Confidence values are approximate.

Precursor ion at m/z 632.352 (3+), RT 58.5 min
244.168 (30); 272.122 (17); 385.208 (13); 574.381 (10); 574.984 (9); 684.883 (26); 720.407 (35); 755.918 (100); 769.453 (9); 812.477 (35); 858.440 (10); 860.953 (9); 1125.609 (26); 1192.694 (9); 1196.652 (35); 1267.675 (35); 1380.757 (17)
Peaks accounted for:
755.918,y14^2+
720.407,y13^2+
812.477,y15^2+
244.168,y2
684.883,y12^2+
272.122,b3
385.208,b4
769.453,y7
What it could be:
#1 GDVLAAWSGIRPLVTDPK: 90%
Modified residues: none
From protein: Glycerol-3-phosphate dehydrogenase, mitochondrial (Gpd2, Q64521)
Residues: 392-409
Protein's organism: Mus musculus
Neutral mass: 1894.034 Da
Residues the ladder does not order: G1-V3, W7-R11, P12-D16, P17-K18

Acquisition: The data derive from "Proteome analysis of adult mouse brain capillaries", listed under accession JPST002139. Taxonomy: Mus musculus. Experimental condition: time: adult. Enzyme used for proteolysis: trypsin. The experiment used TripleTOF 5600 as its mass spectrometer.